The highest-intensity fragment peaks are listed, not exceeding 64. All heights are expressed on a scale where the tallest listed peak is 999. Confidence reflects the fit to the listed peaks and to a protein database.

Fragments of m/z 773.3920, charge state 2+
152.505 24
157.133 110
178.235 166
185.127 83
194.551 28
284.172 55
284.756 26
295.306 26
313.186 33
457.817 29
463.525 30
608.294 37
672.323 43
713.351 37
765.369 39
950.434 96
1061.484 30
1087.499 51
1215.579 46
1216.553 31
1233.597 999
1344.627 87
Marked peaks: 284.172 is y2 +HK, 713.351 is y6, 1233.597 is y11, 185.127 is b2 +AL, 313.186 is b3 +Q, 1215.579 is y11-18, 1216.553 is y11-17, 608.294 is y11-18(2+), 1344.627 is y12-17, 672.323 is y12-18(2+), 157.133 is a2
Sequences that fit:
* ALQPGTQHNESVHK	probable, 90%
PTMs: none; Explained intensity: 74%; Measured neutral mass: 1544.769 Da; Residues whose order the peaks leave open: A1-L2, P4-H8, N9-V12, H13-K14

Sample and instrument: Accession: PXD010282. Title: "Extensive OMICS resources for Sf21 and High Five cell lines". The study's record names Spodoptera frugiperda and Trichoplusia ni. Sample details: strain: High Five; material: cells; extract: tryptic peptides, high pH reversed-phase prefractionated; method: MaxQuant Andromeda peak list, HCD FTMS. Digestion was done with trypsin. Fragment m/z values are singly charged equivalents where a charge could be assigned, and as recorded otherwise.